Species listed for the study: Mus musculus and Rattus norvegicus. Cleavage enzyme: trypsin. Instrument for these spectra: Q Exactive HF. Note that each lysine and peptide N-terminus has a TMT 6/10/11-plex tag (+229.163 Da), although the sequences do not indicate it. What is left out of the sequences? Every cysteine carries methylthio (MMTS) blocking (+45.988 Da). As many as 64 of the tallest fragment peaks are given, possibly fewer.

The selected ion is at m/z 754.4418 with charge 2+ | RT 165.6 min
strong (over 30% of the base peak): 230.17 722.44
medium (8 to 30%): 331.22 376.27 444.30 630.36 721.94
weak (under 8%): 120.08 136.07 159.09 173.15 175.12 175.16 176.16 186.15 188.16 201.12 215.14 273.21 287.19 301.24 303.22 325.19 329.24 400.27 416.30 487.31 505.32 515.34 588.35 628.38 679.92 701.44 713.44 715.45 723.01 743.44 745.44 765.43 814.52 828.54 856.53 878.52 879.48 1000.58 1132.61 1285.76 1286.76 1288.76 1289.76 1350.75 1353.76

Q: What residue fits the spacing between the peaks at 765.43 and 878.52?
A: Measured gap 113.09 versus residue mass 113.08: a match to leucine or isoleucine (L/I).

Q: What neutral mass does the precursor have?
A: 1506.869 Da. Working: subtract the proton mass 1.00728 from the m/z, then multiply by 2.

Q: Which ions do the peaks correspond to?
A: {"intact tag": 230.17, "a1": 303.22, "b1": 331.22, "y1": 376.27, "a2": 416.30, "b2": 444.30, "y2-H2O": 487.31, "y2": 505.32, "b3": 515.34, "y3-CH4SO": 588.35, "b4": 630.36, "y4-CH4SO": 701.44, "a5": 715.45, "precursor-CH4SO^2+": 722.44, "b5": 743.44, "precursor-H2O^2+": 745.44, "y4": 765.43, "y5-CH4SO": 814.52, "a6": 828.54, "b6": 856.53, "y5": 878.52, "y7-CH4SO": 1000.58, "b8": 1132.61}

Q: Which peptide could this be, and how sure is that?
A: TLADIIM(+15.99)EK
P(correct): 99%

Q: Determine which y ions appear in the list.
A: y1, y2, y4 and y5.

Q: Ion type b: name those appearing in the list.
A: b1, b2, b3, b4, b5, b6 and b8.

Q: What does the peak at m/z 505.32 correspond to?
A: The signal at m/z 505.32 is annotated y2: the last 2 residues (EK), charge 1+.